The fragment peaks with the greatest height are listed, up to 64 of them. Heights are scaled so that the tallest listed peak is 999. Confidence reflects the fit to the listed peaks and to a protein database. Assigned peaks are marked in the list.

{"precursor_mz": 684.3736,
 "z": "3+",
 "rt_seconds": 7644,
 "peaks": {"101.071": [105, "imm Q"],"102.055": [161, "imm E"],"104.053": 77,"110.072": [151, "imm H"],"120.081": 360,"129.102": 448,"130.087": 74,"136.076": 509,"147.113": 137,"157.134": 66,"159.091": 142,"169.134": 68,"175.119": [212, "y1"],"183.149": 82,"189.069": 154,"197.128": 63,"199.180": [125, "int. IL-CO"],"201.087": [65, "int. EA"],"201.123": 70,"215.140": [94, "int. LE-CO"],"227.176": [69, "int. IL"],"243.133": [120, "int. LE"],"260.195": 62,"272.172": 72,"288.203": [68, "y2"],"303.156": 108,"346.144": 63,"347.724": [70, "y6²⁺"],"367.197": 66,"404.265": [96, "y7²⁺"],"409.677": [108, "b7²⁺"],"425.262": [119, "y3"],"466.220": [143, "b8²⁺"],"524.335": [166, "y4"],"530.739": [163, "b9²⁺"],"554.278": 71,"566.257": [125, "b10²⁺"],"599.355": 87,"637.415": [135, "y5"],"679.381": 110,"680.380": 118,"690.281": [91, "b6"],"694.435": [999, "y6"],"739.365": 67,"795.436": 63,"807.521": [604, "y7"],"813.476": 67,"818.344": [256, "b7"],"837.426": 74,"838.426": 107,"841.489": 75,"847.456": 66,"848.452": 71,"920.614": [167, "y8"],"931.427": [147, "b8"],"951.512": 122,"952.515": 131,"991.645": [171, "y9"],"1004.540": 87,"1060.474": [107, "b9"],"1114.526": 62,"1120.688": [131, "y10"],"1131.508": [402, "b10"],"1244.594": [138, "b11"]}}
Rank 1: KGC[+57.0215]SEQQLEAILGIVHLR (99%)
Modifications: carbamidomethylation on C3; Formula: C88H151N27O27S; Bonds covered: 12 of 17; Species: Mus musculus

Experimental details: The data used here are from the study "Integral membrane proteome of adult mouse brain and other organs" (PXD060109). Material from Mus musculus was analysed. The digestion used trypsin.